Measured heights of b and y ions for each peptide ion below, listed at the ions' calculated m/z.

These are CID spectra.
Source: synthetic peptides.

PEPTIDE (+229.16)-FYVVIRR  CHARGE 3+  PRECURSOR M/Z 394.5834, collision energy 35
• (504.316 100) <b6++>
• (540.302 53) <b2+>
• (639.370 52) <b3+>
• (175.119 45) <y1+>
• (444.304 30) <y3+>
• (377.239 18) <b1+>
• (272.190 15) <y4++>
• (738.439 15) <b4+>
• (543.373 14) <y4+>
• (331.220 8) <y2+>
• (403.256 8) <y6++>
• (222.656 7) <y3++>
• (851.523 7) <b5+>
• (321.724 3) <y5++>
• (642.441 1) <y5+>

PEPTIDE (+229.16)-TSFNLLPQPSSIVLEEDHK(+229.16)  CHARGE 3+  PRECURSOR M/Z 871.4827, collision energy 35
• (905.529 100) <b6+>
• (792.445 39) <b5+>
• (741.904 38) <y11++>
• (854.459 35) <y13++>
• (1130.641 29) <b8+>
• (513.335 27) <y2+>
• (999.531 25) <y6+>
• (1098.599 19) <y7+>
• (679.361 17) <b4+>
• (886.447 15) <y5+>
• (757.404 14) <y4+>
• (376.276 13) <y1+>
• (1482.800 11) <y11+>
• (628.362 9) <y3+>
• (1119.086 7) <b18++>
• (911.001 6) <y14++>
• (1707.911 5) <y13+>
• (500.269 4) <y6++>
• (549.803 4) <y7++>
• (565.318 4) <b3+>
• (1211.683 4) <y8+>
• (649.861 3) <y9++>
• (805.933 3) <y12++>
• (1227.693 3) <b9+>
• (1298.715 3) <y9+>
• (443.727 2) <y5++>
• (606.345 2) <y8++>
• (693.377 2) <y10++>
• (1002.582 2) <b7+>
• (1098.099 2) <y17++>
• (1385.747 2) <y10+>
• (1514.842 2) <b12+>
• (1613.910 2) <b13+>
• (257.171 1) <y2++>
• (331.218 1) <b1+>
• (379.206 1) <y4++>
• (418.250 1) <b2+>
• (967.543 1) <y15++>
• (1024.565 1) <y16++>
• (1141.615 1) <y18++>
• (1314.725 1) <b10+>
• (1401.758 1) <b11+>
• (1726.994 1) <b14+>

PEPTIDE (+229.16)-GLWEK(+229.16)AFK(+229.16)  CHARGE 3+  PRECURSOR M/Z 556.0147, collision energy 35
• (476.323 100) <y4++>
• (633.884 56) <y6++>
• (536.831 45) <b5++>
• (523.344 32) <y2+>
• (715.398 31) <b4+>
• (540.845 27) <y5++>
• (594.381 23) <y3+>
• (690.426 23) <y7++>
• (400.276 17) <b2+>
• (645.884 17) <b7++>
• (376.276 16) <y1+>
• (572.350 16) <b6++>
• (287.192 11) <b1+>
• (586.355 8) <b3+>
• (951.639 2) <y4+>
• (1080.682 2) <y5+>
• (1143.693 1) <b6+>
• (1290.761 1) <b7+>

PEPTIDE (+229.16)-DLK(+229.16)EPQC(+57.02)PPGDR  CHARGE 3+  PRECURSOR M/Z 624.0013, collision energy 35
• (848.442 100) <b11++>
• (472.794 66) <b4++>
• (926.415 42) <y8+>
• (763.403 40) <y11++>
• (585.350 36) <b6++>
• (665.365 25) <b7++>
• (458.281 23) <b2+>
• (541.273 22) <y5+>
• (345.197 16) <b1+>
• (408.273 12) <b3++>
• (701.304 11) <y6+>
• (944.582 10) <b4+>
• (521.321 7) <b5++>
• (706.861 7) <y10++>
• (444.220 5) <y4+>
• (463.711 5) <y8++>
• (713.892 5) <b8++>
• (790.929 5) <b10++>
• (290.146 4) <y2+>
• (815.539 3) <b3+>
• (1055.458 3) <y9+>
• (1329.724 3) <b7+>
• (271.140 2) <y5++>
• (829.362 2) <y7+>
• (1169.693 2) <b6+>
• (175.119 1) <y1+>
• (347.167 1) <y3+>
• (528.232 1) <y9++>
• (762.418 1) <b9++>

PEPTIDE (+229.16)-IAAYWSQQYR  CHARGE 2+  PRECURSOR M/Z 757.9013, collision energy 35
• (1172.548 100) <y9+>
• (648.392 55) <b4+>
• (1101.511 44) <y8+>
• (1030.474 43) <y7+>
• (485.328 39) <b3+>
• (867.411 37) <y6+>
• (414.291 36) <b2+>
• (343.254 35) <b1+>
• (834.471 31) <b5+>
• (681.331 24) <y5+>
• (921.503 18) <b6+>
• (1177.620 18) <b8+>
• (1049.562 13) <b7+>
• (1340.684 9) <b9+>
• (594.299 5) <y4+>
• (466.241 4) <y3+>
• (338.182 2) <y2+>
• (515.741 2) <y7++>

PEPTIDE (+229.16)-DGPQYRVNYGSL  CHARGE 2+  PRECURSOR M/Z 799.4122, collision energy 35
• (1253.627 100) <y11+>
• (345.197 57) <b1+>
• (733.865 50) <b11++>
• (790.393 47) <b5+>
• (690.349 24) <b10++>
• (580.307 22) <b8++>
• (627.330 21) <b4+>
• (661.838 16) <b9++>
• (473.751 13) <b6++>
• (1196.606 11) <y10+>
• (971.495 7) <y8+>
• (402.219 6) <b2+>
• (808.431 5) <y7+>
• (523.285 4) <b7++>
• (946.494 3) <b6+>
• (1099.553 3) <y9+>
• (439.219 2) <y4+>
• (499.271 2) <b3+>
• (553.262 2) <y5+>
• (1045.563 2) <b7+>
• (1159.606 2) <b8+>
• (652.330 1) <y6+>

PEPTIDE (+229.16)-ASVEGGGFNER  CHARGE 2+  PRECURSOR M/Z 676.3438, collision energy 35
• (616.350 100) <b4+>
• (736.337 93) <y7+>
• (1051.480 52) <y10+>
• (1177.569 50) <b10+>
• (865.380 40) <y8+>
• (487.308 31) <b3+>
• (388.239 28) <b2+>
• (934.483 28) <b8+>
• (787.415 27) <b7+>
• (964.448 26) <y9+>
• (301.207 21) <b1+>
• (730.393 17) <b6+>
• (1048.526 17) <b9+>
• (622.294 5) <y5+>
• (304.162 3) <y2+>
• (418.204 3) <y3+>
• (433.194 2) <y8++>
• (565.273 2) <y4+>

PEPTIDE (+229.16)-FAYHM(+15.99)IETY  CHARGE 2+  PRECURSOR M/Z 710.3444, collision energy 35
• (569.284 100) <b7++>
• (611.339 62) <b3+>
• (448.276 45) <b2+>
• (619.807 35) <b8++>
• (504.762 30) <b6++>
• (748.398 16) <b4+>
• (374.703 11) <b4++>
• (895.433 9) <b5+>
• (1008.517 7) <b6+>
• (283.129 3) <y2+>
• (672.291 3) <y5+>
• (809.350 3) <y6+>
• (377.239 2) <b1+>
• (448.220 2) <b5++>
• (1137.560 2) <b7+>
• (525.255 1) <y4+>
• (972.413 1) <y7+>

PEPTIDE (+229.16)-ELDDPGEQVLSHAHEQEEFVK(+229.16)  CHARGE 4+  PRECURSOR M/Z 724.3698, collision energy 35
• (758.356 100) <b18+++>
• (702.351 93) <b4+>
• (841.939 77) <y12++>
• (807.378 61) <b19+++>
• (808.394 56) <y19+++>
• (376.276 45) <y1+>
• (785.397 43) <y11++>
• (475.344 42) <y2+>
• (622.413 40) <y3+>
• (672.327 36) <b16+++>
• (891.473 29) <y13++>
• (731.709 24) <y17+++>
• (715.341 23) <b17+++>
• (840.401 23) <b20+++>
• (879.436 22) <b14++>
• (943.958 22) <b15++>
• (751.455 21) <y4+>
• (880.498 21) <y5+>
• (1008.556 17) <y6+>
• (587.324 13) <b3+>
• (673.351 13) <y9++>
• (856.425 13) <b6+>
• (985.468 13) <b7+>
• (955.502 12) <y14++>
• (637.833 11) <y8++>
• (629.641 10) <b15+++>
• (680.351 10) <y15+++>
• (741.881 10) <y10++>
• (810.907 10) <b13++>
• (1113.526 8) <b8+>
• (770.052 7) <y18+++>
• (1072.508 7) <b17++>
• (1137.599 7) <y7+>
• (586.627 6) <b14+++>
• (775.388 5) <b12++>
• (799.404 5) <b5+>
• (1048.534 5) <y16++>
• (569.303 4) <y7++>
• (594.651 4) <y13+++>
• (699.359 4) <y16+++>
• (846.089 4) <y20+++>
• (1212.595 4) <b9+>
• (1274.658 4) <y8+>
• (359.213 3) <b1+>
• (472.297 3) <b2+>
• (561.628 3) <y12+++>
• (1137.030 3) <b18++>
• (504.782 2) <y6++>
• (523.933 2) <y11+++>
• (1020.023 2) <y15++>
• (440.753 1) <y5++>
• (1210.564 1) <b19++>
• (1212.087 1) <y19++>

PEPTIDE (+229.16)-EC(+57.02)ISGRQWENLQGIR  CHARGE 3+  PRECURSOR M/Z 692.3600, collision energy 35
• (894.438 100) <b13++>
• (745.356 90) <b10++>
• (950.980 87) <b14++>
• (858.934 82) <y14++>
• (700.410 64) <y6+>
• (466.745 52) <b6++>
• (865.928 52) <b12++>
• (623.814 42) <b8++>
• (829.453 40) <y7+>
• (632.328 35) <b3+>
• (1015.532 34) <y8+>
• (801.898 31) <b11++>
• (519.243 30) <b2+>
• (719.360 26) <b4+>
• (1143.591 26) <y9+>
• (678.860 25) <y11++>
• (530.774 22) <b7++>
• (586.367 22) <y5+>
• (359.213 21) <b1+>
• (473.283 21) <y4+>
• (345.224 18) <y3+>
• (722.376 17) <y12++>
• (776.381 17) <b5+>
• (650.349 13) <y10++>
• (778.918 13) <y13++>
• (572.299 6) <y9++>
• (288.203 4) <y2+>
• (508.270 4) <y8++>
• (932.482 4) <b6+>
• (350.709 3) <y6++>
• (415.230 3) <y7++>
• (1060.541 1) <b7+>
• (1246.620 1) <b8+>
• (1602.790 1) <b11+>

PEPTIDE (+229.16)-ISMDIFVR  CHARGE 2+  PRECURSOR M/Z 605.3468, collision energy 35
• (534.340 100) <y4+>
• (676.354 98) <b4+>
• (936.506 19) <b6+>
• (867.439 18) <y7+>
• (789.438 16) <b5+>
• (1035.575 12) <b7+>
• (343.254 8) <b1+>
• (175.119 3) <y1+>
• (430.286 3) <b2+>
• (561.327 3) <b3+>
• (421.256 2) <y3+>
• (649.367 2) <y5+>
• (780.407 2) <y6+>